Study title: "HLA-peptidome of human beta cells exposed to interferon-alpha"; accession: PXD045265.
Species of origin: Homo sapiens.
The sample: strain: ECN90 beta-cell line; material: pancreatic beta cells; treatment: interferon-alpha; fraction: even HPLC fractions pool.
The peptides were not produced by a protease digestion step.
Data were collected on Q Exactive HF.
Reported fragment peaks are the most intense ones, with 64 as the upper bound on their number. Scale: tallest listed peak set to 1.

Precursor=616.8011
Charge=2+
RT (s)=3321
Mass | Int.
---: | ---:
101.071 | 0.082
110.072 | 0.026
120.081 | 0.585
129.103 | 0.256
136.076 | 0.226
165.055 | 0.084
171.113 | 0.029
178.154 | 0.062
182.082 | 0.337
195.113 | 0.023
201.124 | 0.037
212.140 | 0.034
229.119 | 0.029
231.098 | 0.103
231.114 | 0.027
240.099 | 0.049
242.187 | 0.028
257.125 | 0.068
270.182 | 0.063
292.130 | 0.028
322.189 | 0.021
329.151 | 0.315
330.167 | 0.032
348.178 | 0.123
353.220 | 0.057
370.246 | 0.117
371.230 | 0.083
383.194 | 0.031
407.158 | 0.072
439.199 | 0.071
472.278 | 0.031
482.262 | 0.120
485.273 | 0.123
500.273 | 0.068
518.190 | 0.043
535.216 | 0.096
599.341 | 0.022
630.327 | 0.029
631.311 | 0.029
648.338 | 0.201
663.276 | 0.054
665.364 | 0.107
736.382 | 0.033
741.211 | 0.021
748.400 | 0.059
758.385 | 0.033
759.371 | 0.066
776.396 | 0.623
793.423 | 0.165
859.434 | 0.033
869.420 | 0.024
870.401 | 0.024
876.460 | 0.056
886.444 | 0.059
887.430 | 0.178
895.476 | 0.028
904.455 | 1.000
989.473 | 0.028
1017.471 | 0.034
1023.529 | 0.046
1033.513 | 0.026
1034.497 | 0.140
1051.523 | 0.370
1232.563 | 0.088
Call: KIQDYQQFY, 0.99
Mass error: +0.3 ppm
Intensity explained: 72%
Protein: Probable ATP-dependent RNA helicase DDX60-like (DDX60L, Q5H9U9)
Position in protein: 519-527
Taxon: Homo sapiens
Measured neutral mass: 1231.588 Da
Order not shown by the fragments: K1-I2
What each peak is:
mz,ion
904.455,b7
776.396,b6
120.081,Imm-F
1051.523,b8
182.082,y1
329.151,y2
136.076,Imm-Y
648.338,b5
887.430,b7-NH3
1034.497,b8-NH3
485.273,b4
370.246,b3
535.216,int(QDYQ)
101.071,Imm-Q
407.158,int(QDY)
439.199,y3-H2O
257.125,int(QQ)
759.371,b6-NH3
886.444,b7-H2O
748.400,a6
353.220,b3-NH3
876.460,a7
1023.529,a8
758.385,b6-H2O
630.327,b5-H2O
631.311,b5-NH3
242.187,b2
292.130,int(YQ)
1033.513,b8-H2O